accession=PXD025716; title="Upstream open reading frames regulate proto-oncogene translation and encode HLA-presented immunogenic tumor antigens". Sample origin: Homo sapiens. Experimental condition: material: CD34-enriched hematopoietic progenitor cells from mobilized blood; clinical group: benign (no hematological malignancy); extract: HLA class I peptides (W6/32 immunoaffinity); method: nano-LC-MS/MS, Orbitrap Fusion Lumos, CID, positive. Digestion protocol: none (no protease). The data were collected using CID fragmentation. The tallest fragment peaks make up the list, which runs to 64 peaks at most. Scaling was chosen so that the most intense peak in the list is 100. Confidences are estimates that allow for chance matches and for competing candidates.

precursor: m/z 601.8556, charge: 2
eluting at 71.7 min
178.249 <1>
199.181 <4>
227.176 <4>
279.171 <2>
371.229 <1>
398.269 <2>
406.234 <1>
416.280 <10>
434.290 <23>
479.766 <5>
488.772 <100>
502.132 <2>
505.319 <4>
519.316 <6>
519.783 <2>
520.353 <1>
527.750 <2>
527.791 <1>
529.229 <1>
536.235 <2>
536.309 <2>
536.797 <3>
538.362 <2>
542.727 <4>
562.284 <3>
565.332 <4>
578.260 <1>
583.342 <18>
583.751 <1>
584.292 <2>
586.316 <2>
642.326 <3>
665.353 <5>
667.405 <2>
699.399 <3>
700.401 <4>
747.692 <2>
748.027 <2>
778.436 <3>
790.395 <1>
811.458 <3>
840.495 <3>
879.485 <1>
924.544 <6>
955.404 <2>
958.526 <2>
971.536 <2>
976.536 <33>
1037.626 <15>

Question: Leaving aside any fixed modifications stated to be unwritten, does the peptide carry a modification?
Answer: No, there is none to report.

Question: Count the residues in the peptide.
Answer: Its length is 10 residues.

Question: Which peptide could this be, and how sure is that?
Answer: ILPTLEKELF (0.99)

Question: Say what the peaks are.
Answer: 279.171 -> y2, 536.309 -> y4, 665.353 -> y5, 778.436 -> y6, 879.485 -> y7, 976.536 -> y8, 488.772 -> y8^2, 227.176 -> b2, 538.362 -> b5, 667.405 -> b6, 924.544 -> b8, 1037.626 -> b9, 519.316 -> b9^2, 958.526 -> y8-18, 479.766 -> y8-18^2, 536.797 -> y9-17^2, 520.353 -> b5-18, 199.181 -> a2, 371.229 -> int LEK

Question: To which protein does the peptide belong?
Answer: Caspase activity and apoptosis inhibitor 1 (CAAP1, Q9H8G2), residues 106 to 115.

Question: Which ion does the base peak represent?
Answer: m/z 488.772 is y8^2: the last 8 residues (PTLEKELF), charge 2+.

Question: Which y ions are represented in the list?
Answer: y2, y4, y5, y6, y7 and y8.